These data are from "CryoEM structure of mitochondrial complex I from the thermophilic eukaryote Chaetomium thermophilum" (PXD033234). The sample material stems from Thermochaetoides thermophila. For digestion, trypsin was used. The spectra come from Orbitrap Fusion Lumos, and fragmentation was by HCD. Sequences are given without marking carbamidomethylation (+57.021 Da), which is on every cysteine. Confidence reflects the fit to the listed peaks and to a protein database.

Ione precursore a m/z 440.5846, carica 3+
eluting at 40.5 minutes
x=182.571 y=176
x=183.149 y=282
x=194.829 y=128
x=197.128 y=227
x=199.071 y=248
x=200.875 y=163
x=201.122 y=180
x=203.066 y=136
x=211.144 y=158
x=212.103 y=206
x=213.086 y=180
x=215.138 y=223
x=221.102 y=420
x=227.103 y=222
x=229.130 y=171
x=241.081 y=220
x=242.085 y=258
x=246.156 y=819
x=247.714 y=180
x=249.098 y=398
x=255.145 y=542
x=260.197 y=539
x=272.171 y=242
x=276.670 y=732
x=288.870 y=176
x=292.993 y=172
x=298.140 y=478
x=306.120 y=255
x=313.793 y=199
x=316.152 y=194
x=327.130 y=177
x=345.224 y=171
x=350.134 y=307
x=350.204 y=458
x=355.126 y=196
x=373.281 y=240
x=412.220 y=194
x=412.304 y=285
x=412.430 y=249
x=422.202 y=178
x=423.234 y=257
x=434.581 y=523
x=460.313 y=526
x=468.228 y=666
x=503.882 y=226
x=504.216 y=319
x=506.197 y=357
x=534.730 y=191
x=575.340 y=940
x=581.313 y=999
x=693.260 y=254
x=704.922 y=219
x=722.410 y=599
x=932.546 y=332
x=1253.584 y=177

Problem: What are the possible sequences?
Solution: {"QMKPLFDSLIK": "very high"}

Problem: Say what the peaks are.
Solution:
b5-NH3: 581.313
y5: 575.340
b4-NH3: 468.228
y6: 722.410
y2: 260.197
y4: 460.313
precursor-H2O+++: 434.581
internal DSL-H2O: 298.140
y8: 932.546
internal FDS: 350.134
y3: 373.281
internal DSL: 316.152

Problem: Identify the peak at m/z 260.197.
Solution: At m/z 260.197: y2, corresponding to the last 2 residues (IK), charge 1+.